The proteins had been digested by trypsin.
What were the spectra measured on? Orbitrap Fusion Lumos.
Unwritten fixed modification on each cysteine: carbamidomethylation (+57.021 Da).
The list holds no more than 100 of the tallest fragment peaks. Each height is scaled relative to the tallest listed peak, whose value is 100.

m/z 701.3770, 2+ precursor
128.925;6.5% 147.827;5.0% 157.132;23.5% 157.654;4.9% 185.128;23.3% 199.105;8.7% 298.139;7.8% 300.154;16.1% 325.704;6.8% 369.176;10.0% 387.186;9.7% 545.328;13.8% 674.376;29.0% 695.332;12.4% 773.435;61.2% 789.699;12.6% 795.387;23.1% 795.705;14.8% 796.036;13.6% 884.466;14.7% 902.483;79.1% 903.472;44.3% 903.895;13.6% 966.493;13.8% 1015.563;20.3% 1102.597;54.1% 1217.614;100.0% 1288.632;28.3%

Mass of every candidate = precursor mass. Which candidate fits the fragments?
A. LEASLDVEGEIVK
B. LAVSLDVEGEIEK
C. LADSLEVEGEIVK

Answer: C
Ion matches (b and y): 3 for A, 3 for B and 10 for C.

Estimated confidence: near certain
Fragment matches: 545.33 [y5]; 674.38 [y6]; 773.44 [y7]; 902.48 [y8]; 1015.56 [y9]; 1102.60 [y10]; 1217.61 [y11]; 185.13 [b2]; 300.15 [b3]; 387.19 [b4]; 884.47 [y8-18]; 369.18 [b4-18]; 157.13 [a2]